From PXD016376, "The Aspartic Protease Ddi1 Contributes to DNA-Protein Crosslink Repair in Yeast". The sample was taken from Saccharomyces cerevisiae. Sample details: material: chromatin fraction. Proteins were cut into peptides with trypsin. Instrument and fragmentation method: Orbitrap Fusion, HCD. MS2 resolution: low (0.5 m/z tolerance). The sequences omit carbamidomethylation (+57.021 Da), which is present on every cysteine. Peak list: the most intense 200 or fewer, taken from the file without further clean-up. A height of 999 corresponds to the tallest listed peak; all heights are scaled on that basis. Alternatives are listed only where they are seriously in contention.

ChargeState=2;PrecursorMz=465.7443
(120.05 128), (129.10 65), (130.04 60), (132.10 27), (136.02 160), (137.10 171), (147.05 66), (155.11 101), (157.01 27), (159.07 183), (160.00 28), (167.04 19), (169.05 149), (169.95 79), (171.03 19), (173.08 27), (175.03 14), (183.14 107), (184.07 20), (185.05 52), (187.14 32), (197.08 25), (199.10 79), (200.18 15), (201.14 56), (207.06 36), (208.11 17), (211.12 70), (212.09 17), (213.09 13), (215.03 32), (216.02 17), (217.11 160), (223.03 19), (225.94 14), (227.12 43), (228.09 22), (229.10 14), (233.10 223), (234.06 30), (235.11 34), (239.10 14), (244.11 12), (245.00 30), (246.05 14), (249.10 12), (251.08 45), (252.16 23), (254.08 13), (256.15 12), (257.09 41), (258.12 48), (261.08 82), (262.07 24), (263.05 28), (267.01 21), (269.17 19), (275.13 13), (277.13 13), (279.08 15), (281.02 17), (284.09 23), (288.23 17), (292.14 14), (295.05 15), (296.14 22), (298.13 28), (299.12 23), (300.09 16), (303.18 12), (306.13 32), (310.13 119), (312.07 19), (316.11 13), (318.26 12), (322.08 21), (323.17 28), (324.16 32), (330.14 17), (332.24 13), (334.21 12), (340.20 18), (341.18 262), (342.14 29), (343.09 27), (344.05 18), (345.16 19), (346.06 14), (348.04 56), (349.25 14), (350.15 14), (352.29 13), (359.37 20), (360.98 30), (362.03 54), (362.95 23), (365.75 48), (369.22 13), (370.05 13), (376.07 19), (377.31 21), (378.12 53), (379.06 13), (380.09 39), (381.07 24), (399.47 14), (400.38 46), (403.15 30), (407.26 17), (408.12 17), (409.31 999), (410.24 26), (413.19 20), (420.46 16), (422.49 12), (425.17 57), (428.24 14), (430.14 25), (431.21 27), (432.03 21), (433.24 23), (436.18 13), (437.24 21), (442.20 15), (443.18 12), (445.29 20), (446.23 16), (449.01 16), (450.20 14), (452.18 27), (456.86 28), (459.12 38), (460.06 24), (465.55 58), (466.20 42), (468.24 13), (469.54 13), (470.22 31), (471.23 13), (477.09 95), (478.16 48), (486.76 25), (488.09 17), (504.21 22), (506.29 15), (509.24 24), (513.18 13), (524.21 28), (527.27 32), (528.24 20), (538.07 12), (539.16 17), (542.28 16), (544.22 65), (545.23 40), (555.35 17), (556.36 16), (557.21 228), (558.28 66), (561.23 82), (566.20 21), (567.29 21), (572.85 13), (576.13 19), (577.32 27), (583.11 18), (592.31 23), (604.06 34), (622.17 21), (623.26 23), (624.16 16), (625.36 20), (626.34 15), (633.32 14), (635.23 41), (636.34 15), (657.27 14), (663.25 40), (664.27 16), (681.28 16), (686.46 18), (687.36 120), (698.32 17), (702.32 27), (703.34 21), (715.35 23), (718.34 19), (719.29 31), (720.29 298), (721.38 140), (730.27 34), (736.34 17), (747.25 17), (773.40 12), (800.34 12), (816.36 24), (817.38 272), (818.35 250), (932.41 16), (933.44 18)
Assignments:
m/z 155.11: y1
m/z 341.18: y2
m/z 470.22: y3
m/z 557.21: y4
m/z 720.29: y5
m/z 817.38: y6
m/z 409.31: y6++
m/z 211.12: b2
m/z 137.10: y1-H2O
m/z 323.17: y2-H2O
m/z 324.16: y2-NH3
m/z 452.18: y3-H2O
m/z 702.32: y5-H2O
m/z 183.14: a2
m/z 136.02: Imm-Y
m/z 159.07: Imm-W
m/z 471.23: y3 13C
m/z 558.28: y4 13C
m/z 721.38: y5 13C
ID: LPYSEWK(+8.01) - very strong
Modified residues: a heavy SILAC label on K7 | Chemical formula: C39[13C]6H63N7[15N]2O12 | Theoretical neutral mass: 929.4738 Da | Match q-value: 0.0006 | Source protein: Acetyl-CoA carboxylase (ACC1, Q00955) | Neutral mass: 929.474 Da | Order taken from the database: none